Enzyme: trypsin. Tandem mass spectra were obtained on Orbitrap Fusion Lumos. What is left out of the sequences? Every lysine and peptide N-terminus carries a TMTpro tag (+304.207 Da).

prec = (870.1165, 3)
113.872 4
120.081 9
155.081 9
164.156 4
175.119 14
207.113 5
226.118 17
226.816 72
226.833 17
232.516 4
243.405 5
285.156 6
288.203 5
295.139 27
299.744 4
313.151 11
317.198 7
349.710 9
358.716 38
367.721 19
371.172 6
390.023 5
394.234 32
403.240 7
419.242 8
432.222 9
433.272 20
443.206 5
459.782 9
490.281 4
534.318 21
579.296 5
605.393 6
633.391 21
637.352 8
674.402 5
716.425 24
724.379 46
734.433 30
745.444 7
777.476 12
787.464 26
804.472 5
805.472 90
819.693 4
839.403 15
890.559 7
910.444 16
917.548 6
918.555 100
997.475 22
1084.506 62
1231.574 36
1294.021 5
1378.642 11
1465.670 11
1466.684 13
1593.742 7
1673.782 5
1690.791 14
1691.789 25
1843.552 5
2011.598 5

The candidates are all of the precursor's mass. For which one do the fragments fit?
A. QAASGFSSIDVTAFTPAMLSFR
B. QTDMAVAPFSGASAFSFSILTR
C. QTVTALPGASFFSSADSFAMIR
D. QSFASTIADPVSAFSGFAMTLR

C fits best. Match counts for b and y ions: 3 for A, 3 for B, 21 for C and 3 for D.

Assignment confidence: secure
Annotated peaks: 175.119 y1, 288.203 y2, 419.242 y3, 490.281 y4, 637.352 y5, 724.379 y6, 839.403 y7, 910.444 y8, 997.475 y9, 1084.506 y10, 1231.574 y11, 1378.642 y12, 1465.670 y13, 1593.742 y15, 1690.791 y16, 433.272 b1, 534.318 b2, 633.391 b3, 734.433 b4, 805.472 b5, 918.555 b6, 716.425 b4-H2O, 787.464 b5-H2O, 605.393 a3, 777.476 a5, 890.559 a6, 155.081 int PG, 226.118 int PGA, 313.151 int PGAS, 120.081 Imm-F, 1466.684 y13 iso1, 1691.789 y16 iso1